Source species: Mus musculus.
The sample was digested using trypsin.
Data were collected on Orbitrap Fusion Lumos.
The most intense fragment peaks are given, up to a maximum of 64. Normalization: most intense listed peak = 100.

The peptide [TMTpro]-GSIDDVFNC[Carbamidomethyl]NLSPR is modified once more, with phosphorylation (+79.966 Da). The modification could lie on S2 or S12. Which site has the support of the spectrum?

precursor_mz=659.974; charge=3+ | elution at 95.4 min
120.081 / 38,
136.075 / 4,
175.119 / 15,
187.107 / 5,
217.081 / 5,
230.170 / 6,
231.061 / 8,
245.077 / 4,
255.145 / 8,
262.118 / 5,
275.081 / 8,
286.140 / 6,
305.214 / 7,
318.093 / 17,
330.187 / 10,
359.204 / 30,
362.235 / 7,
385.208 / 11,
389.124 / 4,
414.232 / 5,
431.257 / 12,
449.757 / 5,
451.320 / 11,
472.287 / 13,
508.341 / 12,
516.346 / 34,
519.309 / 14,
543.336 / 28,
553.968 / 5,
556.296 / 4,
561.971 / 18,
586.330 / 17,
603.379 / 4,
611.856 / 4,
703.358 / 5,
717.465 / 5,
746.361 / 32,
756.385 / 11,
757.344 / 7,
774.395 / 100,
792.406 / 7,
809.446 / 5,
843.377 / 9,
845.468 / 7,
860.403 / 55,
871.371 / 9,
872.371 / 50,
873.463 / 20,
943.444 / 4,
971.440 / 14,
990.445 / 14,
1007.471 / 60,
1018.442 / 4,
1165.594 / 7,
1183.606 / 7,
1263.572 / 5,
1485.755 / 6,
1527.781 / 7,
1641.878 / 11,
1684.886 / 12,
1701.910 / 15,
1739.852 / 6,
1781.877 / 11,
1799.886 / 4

It is S2, and not S12, that fits y7 at 860.403, b5 at 872.371 and y8 at 1007.471. The modification is assigned to S2: [TMTpro]-GS[Phospho]IDDVFNC[Carbamidomethyl]NLSPR.

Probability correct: 99%
Ion assignments: 175.119 = y1 +R; 359.204 = y3 +SP; 472.287 = y4 +L; 586.330 = y5 +N; 746.361 = y6 +C[Carbamidomethyl]; 860.403 = y7 +N; 1007.471 = y8 +F; 362.235 = b1 +[TMTpro]-G; 757.344 = b4 +S[Phospho]ID; 872.371 = b5 +D; 971.440 = b6 +V; 255.145 = y2-NH3; 843.377 = y7-NH3; 990.445 = y8-NH3; 431.257 = b2-H3PO4; 774.395 = b5-H3PO4; 873.463 = b6-H3PO4; 943.444 = a6; 231.061 = internal DD; 262.118 = internal FN; 275.081 = internal NC[Carbamidomethyl]; 389.124 = internal NC[Carbamidomethyl]N; 120.081 = immonium F; 305.214 = tag ion